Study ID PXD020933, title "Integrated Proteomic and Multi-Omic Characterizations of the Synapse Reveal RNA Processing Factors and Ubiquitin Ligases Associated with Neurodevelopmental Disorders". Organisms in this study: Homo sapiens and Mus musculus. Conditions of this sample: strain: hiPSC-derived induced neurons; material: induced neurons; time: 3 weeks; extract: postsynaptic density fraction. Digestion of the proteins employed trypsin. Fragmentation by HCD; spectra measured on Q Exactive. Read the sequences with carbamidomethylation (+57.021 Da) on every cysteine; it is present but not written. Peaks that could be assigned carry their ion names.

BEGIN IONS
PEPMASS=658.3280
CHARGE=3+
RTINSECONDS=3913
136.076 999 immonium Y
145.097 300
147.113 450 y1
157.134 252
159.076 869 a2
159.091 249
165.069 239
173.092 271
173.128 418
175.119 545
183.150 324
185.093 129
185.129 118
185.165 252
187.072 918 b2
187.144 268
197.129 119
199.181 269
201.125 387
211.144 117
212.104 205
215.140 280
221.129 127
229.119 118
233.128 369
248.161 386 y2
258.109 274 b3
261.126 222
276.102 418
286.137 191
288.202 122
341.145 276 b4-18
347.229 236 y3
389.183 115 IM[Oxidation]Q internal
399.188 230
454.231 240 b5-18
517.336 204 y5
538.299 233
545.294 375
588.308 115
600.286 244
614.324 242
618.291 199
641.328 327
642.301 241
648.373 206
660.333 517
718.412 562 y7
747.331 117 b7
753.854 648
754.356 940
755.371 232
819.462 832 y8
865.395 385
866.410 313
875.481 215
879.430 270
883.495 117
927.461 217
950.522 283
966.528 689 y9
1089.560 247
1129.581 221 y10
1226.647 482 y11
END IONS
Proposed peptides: {"DAATIM[Oxidation]QPYFTSNGLVTK": "confident, 99%"}
Formula: C87H137N21O29S; Error: +0.5 ppm; Intensity explained: 38%; Cleavages seen: 11 of 17; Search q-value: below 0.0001; Neutral mass: 1971.962 Da